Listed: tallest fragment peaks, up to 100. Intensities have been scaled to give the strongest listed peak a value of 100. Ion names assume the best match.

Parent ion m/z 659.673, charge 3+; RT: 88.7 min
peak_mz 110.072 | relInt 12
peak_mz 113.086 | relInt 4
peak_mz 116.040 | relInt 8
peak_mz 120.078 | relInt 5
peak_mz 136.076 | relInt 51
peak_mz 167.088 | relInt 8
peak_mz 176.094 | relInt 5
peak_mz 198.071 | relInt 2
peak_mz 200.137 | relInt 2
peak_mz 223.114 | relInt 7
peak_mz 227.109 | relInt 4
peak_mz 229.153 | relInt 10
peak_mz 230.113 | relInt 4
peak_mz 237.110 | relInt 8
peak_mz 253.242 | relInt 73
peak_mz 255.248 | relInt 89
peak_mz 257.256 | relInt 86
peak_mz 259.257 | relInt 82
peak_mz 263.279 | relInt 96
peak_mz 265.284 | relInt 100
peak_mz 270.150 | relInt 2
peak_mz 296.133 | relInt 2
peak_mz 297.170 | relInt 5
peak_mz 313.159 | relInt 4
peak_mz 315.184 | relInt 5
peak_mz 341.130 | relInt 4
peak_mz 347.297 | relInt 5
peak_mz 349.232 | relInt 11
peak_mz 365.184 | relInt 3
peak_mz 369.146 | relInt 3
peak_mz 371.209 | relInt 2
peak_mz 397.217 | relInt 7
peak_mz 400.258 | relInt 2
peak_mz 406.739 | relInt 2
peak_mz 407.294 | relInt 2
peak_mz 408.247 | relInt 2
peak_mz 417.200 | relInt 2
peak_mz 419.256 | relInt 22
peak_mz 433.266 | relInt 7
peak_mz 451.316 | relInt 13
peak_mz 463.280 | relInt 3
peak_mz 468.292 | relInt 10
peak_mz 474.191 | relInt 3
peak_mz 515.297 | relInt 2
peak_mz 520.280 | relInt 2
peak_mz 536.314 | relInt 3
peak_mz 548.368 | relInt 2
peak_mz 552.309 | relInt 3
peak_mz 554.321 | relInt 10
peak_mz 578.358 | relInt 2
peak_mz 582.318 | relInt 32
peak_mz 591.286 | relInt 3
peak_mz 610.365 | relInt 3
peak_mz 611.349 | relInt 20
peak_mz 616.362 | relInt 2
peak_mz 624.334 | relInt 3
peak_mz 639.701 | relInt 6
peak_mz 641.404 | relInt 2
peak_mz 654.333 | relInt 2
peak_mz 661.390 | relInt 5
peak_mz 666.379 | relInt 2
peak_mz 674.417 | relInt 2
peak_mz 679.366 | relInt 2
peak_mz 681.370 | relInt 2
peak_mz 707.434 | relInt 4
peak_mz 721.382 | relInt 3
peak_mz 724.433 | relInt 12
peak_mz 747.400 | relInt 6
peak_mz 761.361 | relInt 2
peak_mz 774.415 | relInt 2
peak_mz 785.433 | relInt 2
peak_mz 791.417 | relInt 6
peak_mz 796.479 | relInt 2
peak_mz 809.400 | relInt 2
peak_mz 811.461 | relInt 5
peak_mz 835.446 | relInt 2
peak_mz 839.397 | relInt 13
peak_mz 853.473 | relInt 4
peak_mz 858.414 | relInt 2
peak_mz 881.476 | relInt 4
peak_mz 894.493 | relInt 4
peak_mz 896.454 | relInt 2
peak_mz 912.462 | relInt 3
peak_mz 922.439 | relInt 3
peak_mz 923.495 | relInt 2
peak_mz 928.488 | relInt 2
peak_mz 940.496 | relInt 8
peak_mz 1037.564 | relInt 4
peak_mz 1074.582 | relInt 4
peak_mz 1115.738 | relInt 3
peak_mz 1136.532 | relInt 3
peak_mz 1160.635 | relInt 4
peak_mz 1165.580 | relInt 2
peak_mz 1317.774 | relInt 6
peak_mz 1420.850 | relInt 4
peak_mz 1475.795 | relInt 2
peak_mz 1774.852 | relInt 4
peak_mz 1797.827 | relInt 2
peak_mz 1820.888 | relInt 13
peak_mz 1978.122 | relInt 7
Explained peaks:
imm(Y)	136.076
b1	419.256
y1	451.316
a2	554.321
b2	582.318
y2	611.349
b3	679.366
y3	724.433
y4	811.461
b4	839.397
b5-H2O	922.439
y5-NH3	923.495
y5	940.496
y6	1037.564
Matches:
  (+304.21)-NYPC(+57.02)TPESLC(+57.02)K(+304.21), 99%
Modified residues: a TMTpro tag on the N-terminus, carbamidomethylation on C4, carbamidomethylation on C10 and a TMTpro tag on K11
Calculated monoisotopic mass: 1975.9993 Da
Share of listed intensity explained: 19%
Neutral mass: 1975.997 Da

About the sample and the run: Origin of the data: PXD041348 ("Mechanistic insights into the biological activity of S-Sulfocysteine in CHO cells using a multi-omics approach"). The sample originates from Cricetulus griseus. Protease: trypsin. Note that the instrument was timsTOF Pro.